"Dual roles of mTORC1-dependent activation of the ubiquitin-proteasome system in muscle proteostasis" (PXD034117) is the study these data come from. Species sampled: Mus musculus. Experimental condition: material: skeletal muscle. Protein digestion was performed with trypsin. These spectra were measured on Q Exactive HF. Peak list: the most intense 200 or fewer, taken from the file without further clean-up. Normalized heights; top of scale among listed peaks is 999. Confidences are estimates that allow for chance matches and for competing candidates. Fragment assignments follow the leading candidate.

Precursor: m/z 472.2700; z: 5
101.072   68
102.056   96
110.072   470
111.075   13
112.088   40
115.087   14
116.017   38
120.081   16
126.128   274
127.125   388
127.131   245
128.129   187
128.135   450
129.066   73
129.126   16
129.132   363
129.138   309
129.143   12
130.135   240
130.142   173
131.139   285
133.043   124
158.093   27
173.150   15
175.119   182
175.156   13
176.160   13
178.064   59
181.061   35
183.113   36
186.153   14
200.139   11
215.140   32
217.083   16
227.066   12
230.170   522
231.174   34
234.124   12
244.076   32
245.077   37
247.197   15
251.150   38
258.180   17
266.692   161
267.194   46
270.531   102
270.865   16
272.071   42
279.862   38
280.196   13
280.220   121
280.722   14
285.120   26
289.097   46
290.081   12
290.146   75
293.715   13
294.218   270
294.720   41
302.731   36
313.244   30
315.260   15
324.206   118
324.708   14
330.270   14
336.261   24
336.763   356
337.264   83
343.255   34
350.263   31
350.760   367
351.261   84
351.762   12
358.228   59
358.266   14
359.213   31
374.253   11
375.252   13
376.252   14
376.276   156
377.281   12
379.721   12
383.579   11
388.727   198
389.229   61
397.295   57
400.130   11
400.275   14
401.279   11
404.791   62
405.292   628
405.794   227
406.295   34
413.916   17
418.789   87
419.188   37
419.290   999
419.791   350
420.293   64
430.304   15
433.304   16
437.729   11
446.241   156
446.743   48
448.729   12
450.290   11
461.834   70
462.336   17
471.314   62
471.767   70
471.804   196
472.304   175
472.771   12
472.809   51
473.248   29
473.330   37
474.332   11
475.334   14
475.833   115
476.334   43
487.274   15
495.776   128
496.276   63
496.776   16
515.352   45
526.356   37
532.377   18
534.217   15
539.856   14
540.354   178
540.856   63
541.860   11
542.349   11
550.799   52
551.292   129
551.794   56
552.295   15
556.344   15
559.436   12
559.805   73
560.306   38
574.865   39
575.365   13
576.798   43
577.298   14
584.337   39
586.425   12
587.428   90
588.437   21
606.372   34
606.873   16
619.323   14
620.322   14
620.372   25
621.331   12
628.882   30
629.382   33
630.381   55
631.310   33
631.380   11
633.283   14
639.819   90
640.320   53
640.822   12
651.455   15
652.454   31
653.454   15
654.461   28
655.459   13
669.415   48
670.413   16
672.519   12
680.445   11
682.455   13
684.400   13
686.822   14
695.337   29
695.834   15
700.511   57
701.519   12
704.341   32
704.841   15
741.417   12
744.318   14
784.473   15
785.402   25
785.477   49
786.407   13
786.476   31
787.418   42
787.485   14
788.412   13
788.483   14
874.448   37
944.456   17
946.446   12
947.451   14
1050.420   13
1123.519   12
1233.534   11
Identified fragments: 376.276: y1 +K[TMT6plex] | 532.377: y2 +R | 266.692: y2++ | 324.206: y3++ +D | 388.727: y4++ +E | 446.241: y5++ +D | 495.776: y6++ +V | 559.805: y7++ +Q | 639.819: y8++ +C[Carbamidomethyl] | 704.341: y9++ +E | 587.428: b1 +[TMT6plex]-K[TMT6plex] | 294.218: b1++ | 700.511: b2 +I | 350.760: b2++ | 419.290: b3++ +H | 279.862: b3+++ | 475.833: b4++ +L | 540.354: b5++ +E | 620.372: b6++ +C[Carbamidomethyl] | 413.916: b6+++ | 684.400: b7++ +Q | 358.266: y1-H2O | 515.352: y2-NH3 | 258.180: y2-NH3++ | 630.381: y3-NH3 | 379.721: y4-H2O++ | 874.448: y5-NH3 | 437.729: y5-NH3++ | 550.799: y7-H2O++ | 551.292: y7-NH3++ | 631.310: y8-NH3++ | 695.337: y9-H2O++ | 559.436: a1 | 672.519: a2 | 217.083: int(DE-CO) | 227.066: int(DE-H2O) | 245.077: int(DE) | 251.150: int(IH) | 272.071: int(EC[Carbamidomethyl]-H2O) | 289.097: int(C[Carbamidomethyl]Q) | 290.081: int(EC[Carbamidomethyl]) | 101.072: Imm-Q | 102.056: Imm-E | 110.072: Imm-H | 112.088: Imm-R-NH3 | 133.043: Imm-C(cam) | 230.170: intact tag | 126.128: tag reporter | 127.125: tag reporter | 127.131: tag reporter | 128.129: tag reporter | 128.135: tag reporter | 129.126: tag reporter | 129.132: tag reporter | 129.138: tag reporter | 129.143: tag reporter | 130.135: tag reporter | 130.142: tag reporter | 131.139: tag reporter | 111.075: Imm-H 13C | 231.174: intact tag 13C | 267.194: y2++ 13C | 280.196: b3+++ 13C | 294.720: b1++ 13C | 324.708: y3++ 13C | 351.261: b2++ 13C | 351.762: b2++ 13C2 | 377.281: y1 13C | 389.229: y4++ 13C | 419.791: b3++ 13C | 420.293: b3++ 13C2 | 446.743: y5++ 13C | 476.334: b4++ 13C | 496.276: y6++ 13C | 496.776: y6++ 13C2 | 540.856: b5++ 13C | 551.794: y7-NH3++ 13C | 552.295: y7-NH3++ 13C2 | 560.306: y7++ 13C | 588.437: b1 13C | 631.380: y3-NH3 13C | 640.320: y8++ 13C | 640.822: y8++ 13C2 | 695.834: y9-H2O++ 13C | 701.519: b2 13C | 704.841: y9++ 13C
Interpretation: [TMT6plex]-K[TMT6plex]IHLEC[Carbamidomethyl]QVDEDRK[TMT6plex], almost certain
Modifications: a TMT 6/10/11-plex tag on the N-terminus, a TMT 6/10/11-plex tag on K1, carbamidomethylation on C6 and a TMT 6/10/11-plex tag on K13
Chemical formula: C93[13C]12H176N25[15N]3O30S
Theoretical neutral mass: 2356.3141 Da
Error: -0.2 ppm
Backbone bonds with an ion: 12 of 12
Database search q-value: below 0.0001
Source protein: Titin (Ttn, A2ASS6)
Residues: 4548-4560
Organism: Mus musculus
Order taken from the database: none